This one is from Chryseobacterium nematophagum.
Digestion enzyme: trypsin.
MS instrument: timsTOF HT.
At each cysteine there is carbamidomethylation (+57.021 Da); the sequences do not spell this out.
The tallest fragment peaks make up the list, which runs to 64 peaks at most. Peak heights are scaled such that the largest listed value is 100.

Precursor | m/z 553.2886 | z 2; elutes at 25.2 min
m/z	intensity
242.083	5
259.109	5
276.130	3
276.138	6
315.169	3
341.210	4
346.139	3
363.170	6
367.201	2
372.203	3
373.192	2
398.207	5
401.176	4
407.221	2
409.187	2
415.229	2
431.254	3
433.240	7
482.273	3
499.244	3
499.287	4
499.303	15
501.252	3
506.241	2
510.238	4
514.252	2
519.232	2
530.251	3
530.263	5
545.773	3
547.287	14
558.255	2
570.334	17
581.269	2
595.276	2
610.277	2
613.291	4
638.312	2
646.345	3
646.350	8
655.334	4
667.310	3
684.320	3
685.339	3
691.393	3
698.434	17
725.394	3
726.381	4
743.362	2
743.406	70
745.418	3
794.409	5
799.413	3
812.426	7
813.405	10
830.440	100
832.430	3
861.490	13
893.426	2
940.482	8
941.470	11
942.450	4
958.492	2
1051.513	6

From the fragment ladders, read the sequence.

Precursor m/z = 553.2886, charge = 2+, neutral mass = 1104.563 Da.

y ladder (C-terminus first), start = water + proton (19.018):
y? 433.240: +414.222 = an unread stretch
y? 547.287: +114.047 = N
y? 646.350: +99.063 = V
y? 743.406: +97.056 = P
y? 830.440: +87.034 = S
y? 958.492: +128.052 = Q
Intact peptide (MH+) less the final y ion: 147.08 = F

The b ions, taken from the N-terminus, build up from a proton (1.007):
b2 276.138: +275.131 = a mass that would fit F + Q, or K + M(+15.99)
b3 363.170: +87.032 = S

Partial sequence: FQSPVN[gap 414.222].

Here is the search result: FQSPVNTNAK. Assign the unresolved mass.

414.222 = TNAK (calculated 414.223)
Total: 1104.556 Da calculated, 1104.563 Da from the precursor.

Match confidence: very strong, 99%
Marked peaks: 830.440: y8, 743.406: y7, 547.287: y5, 941.470: y9-17, 813.405: y8-17, 940.482: y9-18, 646.350: y6, 433.240: y4, 812.426: y8-18, 363.170: b3, 276.138: b2, 398.207: internal-SPVN, 259.109: b2-17, 401.176: internal-NTNA, 942.450: b9-17, 726.381: y7-17, 725.394: y7-18, 315.169: y3-17, 372.203: y7^2, 530.251: y5-17, 346.139: b3-17, 958.492: y9, 415.229: y4-18